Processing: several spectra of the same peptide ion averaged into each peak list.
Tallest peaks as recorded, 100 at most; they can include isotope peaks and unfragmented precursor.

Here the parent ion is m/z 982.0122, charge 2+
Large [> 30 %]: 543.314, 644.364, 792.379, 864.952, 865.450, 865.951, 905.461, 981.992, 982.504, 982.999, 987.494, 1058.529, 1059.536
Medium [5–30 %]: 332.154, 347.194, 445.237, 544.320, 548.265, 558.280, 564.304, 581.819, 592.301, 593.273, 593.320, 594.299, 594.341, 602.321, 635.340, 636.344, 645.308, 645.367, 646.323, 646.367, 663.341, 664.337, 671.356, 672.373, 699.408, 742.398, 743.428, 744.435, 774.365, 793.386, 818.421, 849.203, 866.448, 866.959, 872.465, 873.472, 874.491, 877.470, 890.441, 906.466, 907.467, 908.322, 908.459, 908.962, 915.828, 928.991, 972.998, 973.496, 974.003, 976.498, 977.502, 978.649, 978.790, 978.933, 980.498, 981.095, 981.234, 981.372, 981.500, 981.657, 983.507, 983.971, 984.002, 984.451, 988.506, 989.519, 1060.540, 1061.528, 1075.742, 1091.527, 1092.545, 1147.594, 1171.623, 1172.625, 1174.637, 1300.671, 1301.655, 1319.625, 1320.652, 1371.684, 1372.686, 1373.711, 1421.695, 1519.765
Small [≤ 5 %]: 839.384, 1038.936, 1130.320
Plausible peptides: {"FSPLFAEIADEVTPTAVR": "99%"}
Calculated monoisotopic mass: 1962.0098 Da
Matched intensity: 80%
Fragment assignments: 332.154 -> b3+, 445.237 -> b4+, 543.314 -> y5+, 544.320 -> y5+ iso1, 558.280 -> internal PLFAE, 564.304 -> a5+, 592.301 -> b5+, 635.340 -> a6+, 636.344 -> a6+ iso1, 644.364 -> y6+, 645.367 -> y6+ iso1, 646.367 -> y6+ iso2, 663.341 -> b6+, 664.337 -> b6+ iso1, 671.356 -> internal PLFAEI, 743.428 -> y7+, 744.435 -> y7+ iso1, 774.365 -> b7-H2O+, 792.379 -> b7+, 793.386 -> b7+ iso1, 864.952 -> y16++, 865.450 -> y16++ iso1, 865.951 -> y16++ iso2, 866.448 -> y16++ iso3, 872.465 -> y8+, 873.472 -> y8+ iso1, 877.470 -> a8+, 905.461 -> b8+, 906.466 -> b8+ iso1, 907.467 -> b8+ iso2, 908.459 -> b8+ iso3, 972.998 -> prec-H2O++, 973.496 -> prec-H2O++ iso1, 974.003 -> prec-H2O++ iso2, 976.498 -> b9+, 977.502 -> b9+ iso1, 981.992 -> prec++, 982.504 -> prec++ iso1, 982.999 -> prec++ iso2, 983.507 -> prec++ iso3, 987.494 -> y9+, 988.506 -> y9+ iso1, 989.519 -> y9+ iso2, 1058.529 -> y10+, 1059.536 -> y10+ iso1, 1060.540 -> y10+ iso2, 1061.528 -> y10+ iso3, 1091.527 -> b10+, 1092.545 -> b10+ iso1, 1171.623 -> y11+, 1172.625 -> y11+ iso1, 1300.671 -> y12+, 1301.655 -> y12+ iso1, 1319.625 -> b12+, 1371.684 -> y13+, 1372.686 -> y13+ iso1, 1373.711 -> y13+ iso2

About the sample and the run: Sample source (organism): Zea mays. Fragmentation used: CID.